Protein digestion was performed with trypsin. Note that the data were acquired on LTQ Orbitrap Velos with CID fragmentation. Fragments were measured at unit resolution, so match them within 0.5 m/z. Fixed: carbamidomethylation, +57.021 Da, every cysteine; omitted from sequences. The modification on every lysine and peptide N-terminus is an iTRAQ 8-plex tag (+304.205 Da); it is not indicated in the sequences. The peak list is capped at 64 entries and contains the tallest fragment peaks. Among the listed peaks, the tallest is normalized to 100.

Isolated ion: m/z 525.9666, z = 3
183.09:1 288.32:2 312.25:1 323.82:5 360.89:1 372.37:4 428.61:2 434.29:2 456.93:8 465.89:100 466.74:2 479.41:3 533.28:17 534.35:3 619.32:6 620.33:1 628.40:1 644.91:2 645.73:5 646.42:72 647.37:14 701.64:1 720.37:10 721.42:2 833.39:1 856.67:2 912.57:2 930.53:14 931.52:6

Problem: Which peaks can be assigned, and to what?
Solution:
- y2, 288.32
- y5, 619.32
- y6, 720.37
- y8, 930.53
- y8++, 465.89
- b1, 434.29
- b2, 533.28
- b3, 646.42
- b3++, 323.82
- b4++, 372.37
- b6++, 479.41
- y8-H2O++, 456.93
- b2 13C, 534.35
- y5 13C, 620.33
- b3 13C, 647.37
- y6 13C, 721.42
- y8 13C, 931.52

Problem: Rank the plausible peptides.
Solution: EVIPITDSELR
Est. probability: 99%

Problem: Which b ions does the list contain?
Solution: b1, b2, b3, b4 and b6.